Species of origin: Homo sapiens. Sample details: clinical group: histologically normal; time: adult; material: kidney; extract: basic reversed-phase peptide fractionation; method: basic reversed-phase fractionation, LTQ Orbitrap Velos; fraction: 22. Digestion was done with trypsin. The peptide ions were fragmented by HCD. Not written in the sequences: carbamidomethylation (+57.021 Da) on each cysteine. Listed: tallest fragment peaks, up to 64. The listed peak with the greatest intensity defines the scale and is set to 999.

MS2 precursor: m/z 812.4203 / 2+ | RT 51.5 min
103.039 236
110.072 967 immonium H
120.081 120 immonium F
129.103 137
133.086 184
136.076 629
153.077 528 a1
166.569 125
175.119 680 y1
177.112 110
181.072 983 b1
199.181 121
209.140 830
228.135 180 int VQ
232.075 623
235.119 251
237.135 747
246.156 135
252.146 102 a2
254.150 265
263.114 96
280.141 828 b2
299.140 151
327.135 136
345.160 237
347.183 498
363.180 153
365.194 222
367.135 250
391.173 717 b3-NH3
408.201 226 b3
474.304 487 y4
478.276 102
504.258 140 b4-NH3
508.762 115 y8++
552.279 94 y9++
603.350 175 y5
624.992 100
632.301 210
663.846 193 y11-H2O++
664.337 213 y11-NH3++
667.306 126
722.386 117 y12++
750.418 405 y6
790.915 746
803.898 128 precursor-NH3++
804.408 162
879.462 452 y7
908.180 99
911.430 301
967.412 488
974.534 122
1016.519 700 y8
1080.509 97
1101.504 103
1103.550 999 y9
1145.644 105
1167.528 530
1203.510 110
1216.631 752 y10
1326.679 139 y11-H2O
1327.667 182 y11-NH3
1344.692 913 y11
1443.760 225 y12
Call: (+43.01)-HVQLSHEFESLVR
Reliability: 0.99
Modifications: carbamylation on the N-terminus
Molecular formula: C71H110N22O22
Precursor mass error: +5.9 ppm
Bonds covered: 10 of 12
From protein: Aromatic-L-amino-acid decarboxylase (DDC, P20711)
Protein positions: 381-393
Protein's organism: Homo sapiens
Observed mass: 1622.826 Da
Order taken from the database: S10-V12